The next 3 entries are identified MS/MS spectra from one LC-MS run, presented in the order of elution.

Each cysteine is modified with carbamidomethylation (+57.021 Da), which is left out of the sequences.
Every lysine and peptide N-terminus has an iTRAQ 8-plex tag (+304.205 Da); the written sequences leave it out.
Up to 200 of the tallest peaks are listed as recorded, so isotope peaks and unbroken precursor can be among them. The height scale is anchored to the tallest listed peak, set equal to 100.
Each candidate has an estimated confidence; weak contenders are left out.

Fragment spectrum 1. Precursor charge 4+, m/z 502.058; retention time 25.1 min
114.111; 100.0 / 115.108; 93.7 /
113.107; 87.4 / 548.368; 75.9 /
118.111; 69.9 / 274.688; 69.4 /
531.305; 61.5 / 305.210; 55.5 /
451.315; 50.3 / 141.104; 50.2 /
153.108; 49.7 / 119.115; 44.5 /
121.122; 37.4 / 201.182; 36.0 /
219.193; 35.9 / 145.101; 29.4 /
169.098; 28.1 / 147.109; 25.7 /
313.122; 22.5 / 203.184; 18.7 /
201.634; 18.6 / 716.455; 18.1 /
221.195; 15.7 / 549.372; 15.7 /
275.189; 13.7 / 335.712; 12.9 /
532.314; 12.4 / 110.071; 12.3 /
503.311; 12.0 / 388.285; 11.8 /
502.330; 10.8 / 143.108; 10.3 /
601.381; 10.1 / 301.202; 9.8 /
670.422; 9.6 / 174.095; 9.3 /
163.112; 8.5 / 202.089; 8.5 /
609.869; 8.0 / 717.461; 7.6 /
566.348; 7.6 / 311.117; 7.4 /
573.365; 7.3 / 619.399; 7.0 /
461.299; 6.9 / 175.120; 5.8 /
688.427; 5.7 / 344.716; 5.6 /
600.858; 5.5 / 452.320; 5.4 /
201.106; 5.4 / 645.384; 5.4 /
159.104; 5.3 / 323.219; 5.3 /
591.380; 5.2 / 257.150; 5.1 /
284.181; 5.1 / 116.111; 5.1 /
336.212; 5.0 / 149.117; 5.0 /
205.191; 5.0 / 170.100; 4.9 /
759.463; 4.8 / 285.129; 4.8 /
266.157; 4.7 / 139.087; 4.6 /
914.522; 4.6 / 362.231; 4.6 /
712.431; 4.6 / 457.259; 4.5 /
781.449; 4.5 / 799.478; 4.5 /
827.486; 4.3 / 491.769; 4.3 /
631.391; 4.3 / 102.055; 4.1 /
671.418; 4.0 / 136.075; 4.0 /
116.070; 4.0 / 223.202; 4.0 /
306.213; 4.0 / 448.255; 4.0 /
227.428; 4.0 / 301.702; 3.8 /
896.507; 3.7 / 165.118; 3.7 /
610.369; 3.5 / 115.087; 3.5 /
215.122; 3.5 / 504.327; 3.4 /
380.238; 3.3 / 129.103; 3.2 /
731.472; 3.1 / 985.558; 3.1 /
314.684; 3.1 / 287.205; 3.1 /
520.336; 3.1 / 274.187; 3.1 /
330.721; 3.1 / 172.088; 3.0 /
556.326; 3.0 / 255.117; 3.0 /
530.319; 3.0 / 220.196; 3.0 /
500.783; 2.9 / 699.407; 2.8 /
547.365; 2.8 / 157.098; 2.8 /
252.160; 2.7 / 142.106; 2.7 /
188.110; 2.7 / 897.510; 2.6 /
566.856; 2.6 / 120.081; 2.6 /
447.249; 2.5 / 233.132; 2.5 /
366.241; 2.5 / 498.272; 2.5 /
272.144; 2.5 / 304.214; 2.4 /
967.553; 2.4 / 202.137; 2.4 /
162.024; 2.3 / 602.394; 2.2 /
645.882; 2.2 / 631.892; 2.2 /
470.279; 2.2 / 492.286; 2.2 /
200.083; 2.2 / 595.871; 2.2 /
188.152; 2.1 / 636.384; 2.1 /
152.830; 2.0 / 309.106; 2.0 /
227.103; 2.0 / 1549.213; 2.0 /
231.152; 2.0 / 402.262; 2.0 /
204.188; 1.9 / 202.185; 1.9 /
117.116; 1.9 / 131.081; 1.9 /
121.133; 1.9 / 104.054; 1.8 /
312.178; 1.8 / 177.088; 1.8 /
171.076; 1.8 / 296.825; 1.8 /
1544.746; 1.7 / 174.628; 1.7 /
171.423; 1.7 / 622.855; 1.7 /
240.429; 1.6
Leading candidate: PEPAKSAPAPK, almost certain, 99%
Mods: only the fixed ones
Formula: C70[13C]21H153N22[15N]3O24
Matched intensity: 52%
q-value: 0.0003
Labelled peaks: 451.315 y(1), 548.368 y(2), 274.688 y(2)++, 619.399 y(3), 716.455 y(4), 402.262 b(1), 531.305 b(2), 566.348 b(5)++, 609.869 b(6)++, 645.384 b(7)++, 600.858 b(6)-H2O++, 636.384 b(7)-H2O++, 688.427 internal PAKS, 759.463 internal PAKSA, 102.055 E immonium, 305.210 tag ion, 113.107 reporter ion, 114.111 reporter ion, 115.108 reporter ion, 116.111 reporter ion, 117.116 reporter ion, 118.111 reporter ion, 119.115 reporter ion, 121.122 reporter ion, 275.189 y(2)++ isotope, 306.213 tag ion isotope, 452.320 y(1) isotope, 549.372 y(2) isotope, 610.369 b(6)++ isotope, 645.882 b(7)++ isotope, 717.461 y(4) isotope

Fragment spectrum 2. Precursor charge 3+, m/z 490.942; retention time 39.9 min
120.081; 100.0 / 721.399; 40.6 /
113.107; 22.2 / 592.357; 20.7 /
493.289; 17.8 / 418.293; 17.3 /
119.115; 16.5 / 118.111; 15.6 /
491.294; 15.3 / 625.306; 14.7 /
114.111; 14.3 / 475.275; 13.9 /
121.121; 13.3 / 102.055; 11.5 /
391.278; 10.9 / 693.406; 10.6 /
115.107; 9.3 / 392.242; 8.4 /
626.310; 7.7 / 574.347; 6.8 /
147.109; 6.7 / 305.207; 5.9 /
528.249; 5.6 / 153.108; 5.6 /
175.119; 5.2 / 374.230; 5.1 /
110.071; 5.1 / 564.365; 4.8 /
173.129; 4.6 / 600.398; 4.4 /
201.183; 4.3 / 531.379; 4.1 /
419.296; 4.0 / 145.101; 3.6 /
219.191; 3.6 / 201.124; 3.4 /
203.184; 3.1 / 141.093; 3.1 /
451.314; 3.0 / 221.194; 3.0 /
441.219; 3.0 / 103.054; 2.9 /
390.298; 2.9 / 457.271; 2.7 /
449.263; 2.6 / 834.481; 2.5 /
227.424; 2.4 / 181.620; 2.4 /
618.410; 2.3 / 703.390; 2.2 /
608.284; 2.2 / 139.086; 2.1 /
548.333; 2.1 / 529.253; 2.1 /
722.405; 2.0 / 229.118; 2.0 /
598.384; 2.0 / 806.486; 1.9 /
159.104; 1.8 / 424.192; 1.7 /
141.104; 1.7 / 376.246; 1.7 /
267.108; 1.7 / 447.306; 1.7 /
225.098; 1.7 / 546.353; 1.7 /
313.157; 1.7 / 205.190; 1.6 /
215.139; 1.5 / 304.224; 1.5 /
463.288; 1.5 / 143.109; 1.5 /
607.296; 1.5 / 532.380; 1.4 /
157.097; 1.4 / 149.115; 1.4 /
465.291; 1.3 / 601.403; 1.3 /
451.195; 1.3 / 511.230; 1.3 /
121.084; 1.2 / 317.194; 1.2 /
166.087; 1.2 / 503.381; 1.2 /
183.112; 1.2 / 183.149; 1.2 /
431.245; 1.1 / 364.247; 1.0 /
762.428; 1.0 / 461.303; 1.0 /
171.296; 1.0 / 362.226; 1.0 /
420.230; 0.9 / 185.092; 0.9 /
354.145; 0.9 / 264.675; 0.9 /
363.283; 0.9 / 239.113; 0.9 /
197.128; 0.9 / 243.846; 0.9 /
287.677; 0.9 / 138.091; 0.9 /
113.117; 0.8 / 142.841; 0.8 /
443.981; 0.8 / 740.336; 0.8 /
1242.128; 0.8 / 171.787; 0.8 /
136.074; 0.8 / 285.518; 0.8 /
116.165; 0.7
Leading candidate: LLSLDPSHER, almost certain, 99%
Mods: only the fixed ones
Formula: C57[13C]7H107N18[15N]O20
Matched intensity: 34%
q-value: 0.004
Labelled peaks: 175.119 y(1), 441.219 y(3), 528.249 y(4), 625.306 y(5), 313.157 y(5)++, 740.336 y(6), 418.293 b(1), 531.379 b(2), 618.410 b(3), 424.192 y(3)-NH3, 511.230 y(4)-NH3, 607.296 y(5)-H2O, 608.284 y(5)-NH3, 600.398 b(3)-H2O, 390.298 a(1), 503.381 a(2), 451.195 internal PSHE, 102.055 E immonium, 110.071 H immonium, 113.107 reporter ion, 113.117 reporter ion, 114.111 reporter ion, 115.107 reporter ion, 118.111 reporter ion, 119.115 reporter ion, 121.121 reporter ion, 419.296 b(1) isotope, 529.253 y(4) isotope, 532.380 b(2) isotope, 601.403 b(3)-H2O isotope, 626.310 y(5) isotope

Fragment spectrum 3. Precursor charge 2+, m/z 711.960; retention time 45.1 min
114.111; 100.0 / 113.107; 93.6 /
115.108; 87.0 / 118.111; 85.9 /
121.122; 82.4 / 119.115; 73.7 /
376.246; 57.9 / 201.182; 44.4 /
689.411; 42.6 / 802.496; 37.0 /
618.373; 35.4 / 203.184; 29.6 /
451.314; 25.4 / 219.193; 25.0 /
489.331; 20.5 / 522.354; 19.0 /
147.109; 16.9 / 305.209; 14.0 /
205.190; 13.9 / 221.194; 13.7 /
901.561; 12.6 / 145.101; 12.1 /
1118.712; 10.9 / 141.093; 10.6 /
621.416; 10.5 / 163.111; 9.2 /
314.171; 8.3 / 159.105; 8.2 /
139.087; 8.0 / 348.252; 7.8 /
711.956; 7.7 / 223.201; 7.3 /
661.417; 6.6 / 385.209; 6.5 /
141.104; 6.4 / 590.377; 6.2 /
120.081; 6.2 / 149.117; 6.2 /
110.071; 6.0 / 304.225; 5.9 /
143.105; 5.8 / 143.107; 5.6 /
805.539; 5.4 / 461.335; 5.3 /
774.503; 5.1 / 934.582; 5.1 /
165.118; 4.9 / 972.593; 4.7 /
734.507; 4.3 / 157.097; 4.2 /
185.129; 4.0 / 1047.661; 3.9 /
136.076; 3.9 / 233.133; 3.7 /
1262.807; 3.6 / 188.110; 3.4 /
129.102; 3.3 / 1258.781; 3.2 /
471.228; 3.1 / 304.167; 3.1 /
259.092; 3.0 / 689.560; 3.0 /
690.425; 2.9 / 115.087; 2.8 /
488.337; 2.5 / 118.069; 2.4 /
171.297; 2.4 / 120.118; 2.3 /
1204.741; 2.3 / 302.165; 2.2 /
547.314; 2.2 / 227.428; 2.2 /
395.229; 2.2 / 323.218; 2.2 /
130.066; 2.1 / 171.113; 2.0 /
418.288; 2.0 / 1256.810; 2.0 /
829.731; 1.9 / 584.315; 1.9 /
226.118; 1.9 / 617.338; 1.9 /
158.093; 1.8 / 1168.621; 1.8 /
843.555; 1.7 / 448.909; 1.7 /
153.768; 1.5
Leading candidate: ALEALVAK, almost certain, 99%
Mods: only the fixed ones
Formula: C51[13C]14H115N15[15N]2O17
Matched intensity: 72%
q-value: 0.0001
Labelled peaks: 451.314 y(1), 522.354 y(2), 621.416 y(3), 734.507 y(4), 805.539 y(5), 934.582 y(6), 1047.661 y(7), 376.246 b(1), 489.331 b(2), 618.373 b(3), 689.411 b(4), 802.496 b(5), 901.561 b(6), 972.593 b(7), 348.252 a(1), 461.335 a(2), 590.377 a(3), 661.417 a(4), 774.503 a(5), 711.956 precursor++, 171.113 internal VA, 185.129 internal AL, 314.171 internal LEA, 305.209 tag ion, 113.107 reporter ion, 114.111 reporter ion, 115.108 reporter ion, 118.111 reporter ion, 119.115 reporter ion, 120.118 reporter ion, 121.122 reporter ion

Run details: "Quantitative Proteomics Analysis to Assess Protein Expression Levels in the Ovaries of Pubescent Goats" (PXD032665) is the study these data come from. Sample source (organism): Capra hircus. Conditions of this sample: strain: Anhui white goat; material: ovary; itraq mix: prepubertal and pubertal ovaries. Proteolysis: trypsin. Note that the instrument was Q Exactive HF.